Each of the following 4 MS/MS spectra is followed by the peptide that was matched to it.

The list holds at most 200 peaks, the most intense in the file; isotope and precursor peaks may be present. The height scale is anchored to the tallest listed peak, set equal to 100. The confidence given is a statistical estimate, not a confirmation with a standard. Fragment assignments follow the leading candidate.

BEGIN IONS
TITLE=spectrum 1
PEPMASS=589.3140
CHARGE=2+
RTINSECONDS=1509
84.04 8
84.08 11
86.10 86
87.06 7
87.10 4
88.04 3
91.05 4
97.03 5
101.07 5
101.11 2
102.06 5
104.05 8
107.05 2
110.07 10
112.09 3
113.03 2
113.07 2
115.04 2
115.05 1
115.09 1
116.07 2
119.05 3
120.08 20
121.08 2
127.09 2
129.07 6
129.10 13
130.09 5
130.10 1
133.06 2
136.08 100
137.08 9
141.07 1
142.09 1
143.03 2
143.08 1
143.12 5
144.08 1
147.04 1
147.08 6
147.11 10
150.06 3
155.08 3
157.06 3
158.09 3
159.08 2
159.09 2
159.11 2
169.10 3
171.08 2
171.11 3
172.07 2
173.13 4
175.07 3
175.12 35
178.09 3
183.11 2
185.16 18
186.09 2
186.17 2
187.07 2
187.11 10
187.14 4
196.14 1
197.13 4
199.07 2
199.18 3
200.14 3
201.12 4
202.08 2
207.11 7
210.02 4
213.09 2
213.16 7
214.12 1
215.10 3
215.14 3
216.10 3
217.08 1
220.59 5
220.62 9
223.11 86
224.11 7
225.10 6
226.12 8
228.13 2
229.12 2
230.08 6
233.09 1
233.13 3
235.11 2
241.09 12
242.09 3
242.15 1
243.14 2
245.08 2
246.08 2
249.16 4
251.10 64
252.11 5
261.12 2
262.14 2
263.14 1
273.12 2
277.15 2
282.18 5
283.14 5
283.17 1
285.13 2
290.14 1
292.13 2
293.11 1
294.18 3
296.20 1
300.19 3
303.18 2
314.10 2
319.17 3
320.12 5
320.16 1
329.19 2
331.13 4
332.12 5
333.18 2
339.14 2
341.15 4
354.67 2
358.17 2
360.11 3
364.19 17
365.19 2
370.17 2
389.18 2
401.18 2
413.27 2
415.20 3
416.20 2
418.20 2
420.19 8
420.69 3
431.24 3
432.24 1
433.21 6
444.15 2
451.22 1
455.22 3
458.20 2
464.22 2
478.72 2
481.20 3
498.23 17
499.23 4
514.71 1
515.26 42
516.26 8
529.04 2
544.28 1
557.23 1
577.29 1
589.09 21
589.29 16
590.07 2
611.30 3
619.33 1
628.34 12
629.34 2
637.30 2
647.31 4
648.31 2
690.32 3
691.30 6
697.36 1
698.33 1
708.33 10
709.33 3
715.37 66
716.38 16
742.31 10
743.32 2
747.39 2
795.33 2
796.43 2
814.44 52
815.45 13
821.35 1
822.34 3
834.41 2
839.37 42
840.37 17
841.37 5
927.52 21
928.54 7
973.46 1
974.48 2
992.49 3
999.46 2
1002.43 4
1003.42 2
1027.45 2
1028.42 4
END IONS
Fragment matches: 175.12 = y1 +R, 290.14 = y2 +D, 418.20 = y3 +Q, 515.26 = y4 +P, 628.34 = y5 +L, 715.37 = y6 +S, 814.44 = y7 +V, 927.52 = y8 +I, 251.10 = b2 +SY, 364.19 = b3 +I, 158.09 = y1-NH3, 273.12 = y2-NH3, 401.18 = y3-NH3, 498.23 = y4-NH3, 697.36 = y6-H2O, 796.43 = y7-H2O, 233.09 = b2-H2O, 223.11 = a2, 159.11 = internal VS-CO, 169.10 = internal VS-H2O, 173.13 = internal SL-CO, 183.11 = internal SL-H2O, 185.16 = internal IV-CO, 187.11 = internal VS, 201.12 = internal SL, 213.16 = internal IV, 226.12 = internal PQ, 249.16 = internal YI-CO, 277.15 = internal YI, 282.18 = internal IVS-H2O, 300.19 = internal IVS, 341.15 = internal PQD, 84.04 = imm. Q-NH3, 86.10 = imm. L/I, 88.04 = imm. D, 101.07 = imm. Q, 112.09 = imm. R-NH3, 136.08 = imm. Y, 87.10 = imm. L/I+i, 137.08 = imm. Y+i, 186.17 = internal IV-CO+i, 224.11 = a2+i, 252.11 = b2+i, 365.19 = b3+i, 499.23 = y4-NH3+i, 516.26 = y4+i, 716.38 = y6+i, 815.45 = y7+i
Candidate sequences: {"SYIVSLPQDR": "99%"}
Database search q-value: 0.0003
Precursor neutral mass: 1176.613 Da
Order taken from the database: S1-Y2

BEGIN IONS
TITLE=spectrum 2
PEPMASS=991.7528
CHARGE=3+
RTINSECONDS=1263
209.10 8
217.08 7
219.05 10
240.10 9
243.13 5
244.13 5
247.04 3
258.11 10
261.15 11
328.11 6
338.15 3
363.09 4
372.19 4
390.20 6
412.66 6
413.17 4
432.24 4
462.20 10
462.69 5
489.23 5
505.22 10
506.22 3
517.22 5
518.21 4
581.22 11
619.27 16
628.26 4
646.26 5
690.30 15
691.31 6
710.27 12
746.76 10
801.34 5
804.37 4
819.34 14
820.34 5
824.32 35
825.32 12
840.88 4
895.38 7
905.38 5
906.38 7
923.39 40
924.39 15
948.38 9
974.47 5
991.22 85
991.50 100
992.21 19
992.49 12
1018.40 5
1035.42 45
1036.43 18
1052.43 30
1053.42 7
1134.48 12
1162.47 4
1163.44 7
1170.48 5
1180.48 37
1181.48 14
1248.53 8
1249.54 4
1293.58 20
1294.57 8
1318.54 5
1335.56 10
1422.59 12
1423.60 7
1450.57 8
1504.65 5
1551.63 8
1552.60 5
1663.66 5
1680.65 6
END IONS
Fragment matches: 261.15 = y2 +NK, 390.20 = y3 +E, 505.22 = y4 +D, 619.27 = y5 +N, 690.30 = y6 +A, 819.34 = y7 +E, 948.38 = y8 +E, 1035.42 = y9 +S, 518.21 = y9^2, 1134.48 = y10 +V, 1248.53 = y11 +N, 1335.56 = y12 +S, 1450.57 = y13 +D, 1551.63 = y14 +T, 1680.65 = y15 +E, 1318.54 = y23^2, 209.10 = b2 +HA, 338.15 = b3 +E, 581.22 = b5 +NE, 710.27 = b6 +E, 824.32 = b7 +N, 412.66 = b7^2, 923.39 = b8 +V, 462.20 = b8^2, 1052.43 = b9 +E, 1180.48 = b10 +Q, 1293.58 = b11 +I, 1422.59 = b12 +E, 244.13 = y2-NH3, 372.19 = y3-H2O, 801.34 = y7-H2O, 1018.40 = y9-NH3, 1663.66 = y15-NH3, 905.38 = b8-H2O, 1162.47 = b10-H2O, 1163.44 = b10-NH3, 895.38 = a8, 217.08 = internal TD, 240.10 = internal EQ-H2O, 243.13 = internal IE, 258.11 = internal EQ, 462.69 = b8^2+i, 506.22 = y4+i, 691.31 = y6+i, 820.34 = y7+i, 825.32 = b7+i, 924.39 = b8+i, 1036.43 = y9+i, 1053.42 = b9+i, 1181.48 = b10+i, 1249.54 = y11+i, 1294.57 = b11+i, 1423.60 = b12+i
Candidate sequences: {"HAENEENVEQIETDSNVSEEANDENK": "99%"}
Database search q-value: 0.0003
Precursor neutral mass: 2972.237 Da
Order taken from the database: H1-A2, N4-E5, N25-K26

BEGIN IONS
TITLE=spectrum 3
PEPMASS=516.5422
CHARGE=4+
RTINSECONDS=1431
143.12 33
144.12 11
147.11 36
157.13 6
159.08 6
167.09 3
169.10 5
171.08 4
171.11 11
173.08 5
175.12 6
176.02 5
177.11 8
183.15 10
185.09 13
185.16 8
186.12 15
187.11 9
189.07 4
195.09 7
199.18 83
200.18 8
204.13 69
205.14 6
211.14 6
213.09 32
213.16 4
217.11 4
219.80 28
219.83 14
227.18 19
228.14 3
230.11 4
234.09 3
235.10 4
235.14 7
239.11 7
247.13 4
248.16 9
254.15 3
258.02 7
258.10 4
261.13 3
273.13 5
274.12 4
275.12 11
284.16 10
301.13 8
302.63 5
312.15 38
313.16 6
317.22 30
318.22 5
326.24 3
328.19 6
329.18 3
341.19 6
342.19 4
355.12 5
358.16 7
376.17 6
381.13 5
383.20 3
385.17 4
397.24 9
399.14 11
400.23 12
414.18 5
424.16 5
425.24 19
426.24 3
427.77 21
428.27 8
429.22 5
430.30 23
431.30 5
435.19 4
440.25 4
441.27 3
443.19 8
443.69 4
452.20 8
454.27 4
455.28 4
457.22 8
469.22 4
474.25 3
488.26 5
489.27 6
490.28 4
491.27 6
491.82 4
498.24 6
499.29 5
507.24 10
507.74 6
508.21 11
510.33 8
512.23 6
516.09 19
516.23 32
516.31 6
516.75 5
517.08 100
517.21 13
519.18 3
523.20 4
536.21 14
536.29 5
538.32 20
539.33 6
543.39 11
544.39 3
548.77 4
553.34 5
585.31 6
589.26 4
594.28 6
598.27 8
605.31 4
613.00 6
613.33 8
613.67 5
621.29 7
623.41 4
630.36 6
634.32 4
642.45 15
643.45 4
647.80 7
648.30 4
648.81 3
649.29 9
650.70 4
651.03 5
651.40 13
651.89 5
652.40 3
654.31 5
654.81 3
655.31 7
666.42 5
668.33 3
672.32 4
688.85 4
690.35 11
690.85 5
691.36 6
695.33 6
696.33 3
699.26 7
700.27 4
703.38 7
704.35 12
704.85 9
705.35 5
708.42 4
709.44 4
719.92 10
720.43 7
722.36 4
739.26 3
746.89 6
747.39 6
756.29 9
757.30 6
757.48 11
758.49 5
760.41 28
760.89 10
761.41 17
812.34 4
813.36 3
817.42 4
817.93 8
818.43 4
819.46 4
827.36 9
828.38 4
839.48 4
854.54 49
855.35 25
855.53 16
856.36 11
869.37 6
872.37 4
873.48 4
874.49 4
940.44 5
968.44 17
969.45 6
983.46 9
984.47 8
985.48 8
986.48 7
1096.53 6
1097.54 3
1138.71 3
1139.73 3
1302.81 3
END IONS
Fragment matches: 147.11 = y1 +K, 204.13 = y2 +G, 317.22 = y3 +L, 430.30 = y4 +L, 543.39 = y5 +I, 642.45 = y6 +V, 757.48 = y7 +D, 854.54 = y8 +P, 427.77 = y8^2, 491.82 = y9^2 +K, 1138.71 = y11 +GV, 719.92 = y13^2 +HY, 613.00 = y16^3 +C(cam)TH, 650.70 = y17^3 +L, 227.18 = b2 +LL, 605.31 = b10^2, 760.89 = b13^2 +PDV, 817.42 = b14^2 +I, 186.12 = y2-H2O, 187.11 = y2-NH3, 199.18 = a2, 312.15 = internal PDV, 326.24 = internal VIL, 328.19 = internal DVI, 376.17 = internal THH, 381.13 = internal C(cam)TH-H2O, 399.14 = internal C(cam)TH, 425.24 = internal PDVI, 440.25 = internal VKPD, 441.27 = internal DVIL, 457.22 = internal HYGV, 512.23 = internal LC(cam)TH, 538.32 = internal PDVIL, 651.40 = internal PDVILL, 200.18 = a2+i, 205.14 = y2+i, 313.16 = internal PDV+i, 318.22 = y3+i, 426.24 = internal PDVI+i, 428.27 = y8^2+i, 431.30 = y4+i, 539.33 = internal PDVIL+i, 544.39 = y5+i, 613.33 = y16^3+i, 613.67 = y16^3+2i, 643.45 = y6+i, 651.03 = y17^3+i, 652.40 = internal PDVILL+i, 720.43 = y13^2+i, 758.49 = y7+i, 855.53 = y8+i
Candidate sequences: {"LLC(cam)THHYGVKPDVILLGK": "99%"}
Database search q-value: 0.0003
Precursor neutral mass: 2062.140 Da
Order taken from the database: C3-H5, H6-Y7, G8-V9

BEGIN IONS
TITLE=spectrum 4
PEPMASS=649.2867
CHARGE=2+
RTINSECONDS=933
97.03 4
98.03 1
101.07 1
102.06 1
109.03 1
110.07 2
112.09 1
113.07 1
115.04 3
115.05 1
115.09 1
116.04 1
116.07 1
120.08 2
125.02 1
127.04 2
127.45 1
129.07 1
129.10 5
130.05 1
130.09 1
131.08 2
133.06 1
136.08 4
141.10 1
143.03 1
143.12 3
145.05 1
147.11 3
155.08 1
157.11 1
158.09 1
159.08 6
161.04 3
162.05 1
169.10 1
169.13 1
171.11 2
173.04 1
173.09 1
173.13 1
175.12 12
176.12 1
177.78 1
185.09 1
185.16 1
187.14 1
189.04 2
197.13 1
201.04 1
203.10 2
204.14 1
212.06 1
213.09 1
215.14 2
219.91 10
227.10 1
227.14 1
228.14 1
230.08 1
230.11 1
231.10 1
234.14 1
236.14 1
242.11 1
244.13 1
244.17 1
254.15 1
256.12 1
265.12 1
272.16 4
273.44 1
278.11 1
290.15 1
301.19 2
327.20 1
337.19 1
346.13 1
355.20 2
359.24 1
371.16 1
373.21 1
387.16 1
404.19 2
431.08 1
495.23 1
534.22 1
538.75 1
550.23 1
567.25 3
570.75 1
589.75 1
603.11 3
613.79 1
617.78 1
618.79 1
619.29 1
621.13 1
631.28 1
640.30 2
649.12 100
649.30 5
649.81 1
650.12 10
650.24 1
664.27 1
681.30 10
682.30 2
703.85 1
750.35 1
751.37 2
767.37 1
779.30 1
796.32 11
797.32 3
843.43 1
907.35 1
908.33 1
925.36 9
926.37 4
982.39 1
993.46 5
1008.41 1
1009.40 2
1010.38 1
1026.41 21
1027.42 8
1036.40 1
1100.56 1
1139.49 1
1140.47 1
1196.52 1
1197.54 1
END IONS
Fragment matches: 175.12 = y1 +R, 290.15 = y2 +D, 404.19 = y3 +N, 567.25 = y4 +Y, 681.30 = y5 +N, 796.32 = y6 +D, 925.36 = y7 +E, 1026.41 = y8 +T, 1139.49 = y9 +I, 1196.52 = y10 +G, 159.08 = b2 +TG, 272.16 = b3 +I, 373.21 = b4 +T, 157.11 = y1-H2O, 158.09 = y1-NH3, 387.16 = y3-NH3, 550.23 = y4-NH3, 664.27 = y5-NH3, 779.30 = y6-NH3, 907.35 = y7-H2O, 908.33 = y7-NH3, 589.75 = y10-H2O^2, 254.15 = b3-H2O, 355.20 = b4-H2O, 131.08 = a2, 244.17 = a3, 143.12 = internal GI-CO, 171.11 = internal GI, 187.14 = internal IT-CO, 197.13 = internal IT-H2O, 203.10 = internal TE-CO, 213.09 = internal TE-H2O, 215.14 = internal IT, 230.08 = internal DN, 231.10 = internal TE, 278.11 = internal NY, 346.13 = internal TED, 102.06 = imm. E, 112.09 = imm. R-NH3, 136.08 = imm. Y, 176.12 = y1+i, 682.30 = y5+i, 797.32 = y6+i, 926.37 = y7+i, 1027.42 = y8+i
Candidate sequences: {"TGITEDNYNDR": "99%"}
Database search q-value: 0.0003
Precursor neutral mass: 1296.559 Da
Order taken from the database: none

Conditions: Material from Plasmodium falciparum 3D7 was analysed. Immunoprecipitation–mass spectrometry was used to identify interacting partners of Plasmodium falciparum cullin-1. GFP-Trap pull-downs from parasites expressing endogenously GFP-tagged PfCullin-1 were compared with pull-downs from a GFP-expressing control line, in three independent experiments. Saponin-isolated parasites lysed in NP-40 buffer; GFP-Trap immunoprecipitation; SDS elution, short SDS-PAGE stacking, in-gel trypsin digestion; LC-MS/MS on Q Exactive HF with HCD fragmentation. Experimental condition: material: parasite lysate (asexual erythrocytic stages); genotype: GFP-expressing control; treatment: GFP-Trap immunoprecipitation; time: asynchronous culture; medium: RPMI 1640-albumax with human erythrocytes; extract: GFP-Trap eluate, in-gel tryptic digest. The protein sample was treated with trypsin for digestion. Fragment spectra were generated by HCD and measured on Q Exactive HF.